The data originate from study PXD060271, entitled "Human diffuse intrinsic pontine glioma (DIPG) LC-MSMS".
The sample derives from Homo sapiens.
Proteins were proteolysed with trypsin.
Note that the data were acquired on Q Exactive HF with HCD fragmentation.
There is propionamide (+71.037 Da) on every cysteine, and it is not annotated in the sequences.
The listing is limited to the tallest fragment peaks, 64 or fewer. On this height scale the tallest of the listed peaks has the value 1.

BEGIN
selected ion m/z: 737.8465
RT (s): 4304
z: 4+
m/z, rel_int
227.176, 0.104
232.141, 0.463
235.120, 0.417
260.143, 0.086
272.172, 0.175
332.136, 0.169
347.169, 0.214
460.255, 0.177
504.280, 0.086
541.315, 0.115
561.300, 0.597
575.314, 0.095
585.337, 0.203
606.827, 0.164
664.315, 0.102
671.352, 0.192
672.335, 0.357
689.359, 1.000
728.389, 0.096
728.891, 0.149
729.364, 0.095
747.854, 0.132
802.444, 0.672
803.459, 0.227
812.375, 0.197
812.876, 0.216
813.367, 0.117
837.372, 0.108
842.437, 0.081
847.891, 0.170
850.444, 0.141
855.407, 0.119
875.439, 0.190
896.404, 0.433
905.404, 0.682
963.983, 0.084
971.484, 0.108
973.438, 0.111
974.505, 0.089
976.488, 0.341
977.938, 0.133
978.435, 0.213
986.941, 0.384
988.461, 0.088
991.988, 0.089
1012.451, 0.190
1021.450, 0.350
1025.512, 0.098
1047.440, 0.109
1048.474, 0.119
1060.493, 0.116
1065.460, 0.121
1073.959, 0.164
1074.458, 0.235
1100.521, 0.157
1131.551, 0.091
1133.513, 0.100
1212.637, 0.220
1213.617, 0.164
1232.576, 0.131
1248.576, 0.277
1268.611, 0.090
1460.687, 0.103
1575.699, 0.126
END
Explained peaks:
232.141	y2 +GR
347.169	y3 +D
460.255	y4 +L
561.300	y5 +T
689.359	y6 +Q
802.444	y7 +I
976.488	y8 +C
235.120	b2 +HP
1268.611	b12
747.854	b14^2 +PE
812.375	b15^2 +E
847.891	b16^2 +A
905.404	b17^2 +D
986.941	b18^2 +Y
1073.959	b19^2 +C
671.352	y6-H2O
672.335	y6-NH3
332.136	b3-H2O
896.404	b17-H2O^2
977.938	b18-H2O^2
978.435	b18-NH3^2
812.876	b15^2 M+1
1074.458	b19^2 M+1
Putative peptide: HPDGVASVSFRDPEEADYCIQTLDGR (99%)
Mods: only the fixed ones | Formula: C125H190N36O45S | Monoisotopic mass: 2947.3406 Da | Precursor mass error: +5.5 ppm | Bonds covered: 13 of 25 | From protein: 17S U2 SnRNP complex component HTATSF1 (HTATSF1, O43719) | Protein's organism: Homo sapiens | Measured neutral mass: 2947.357 Da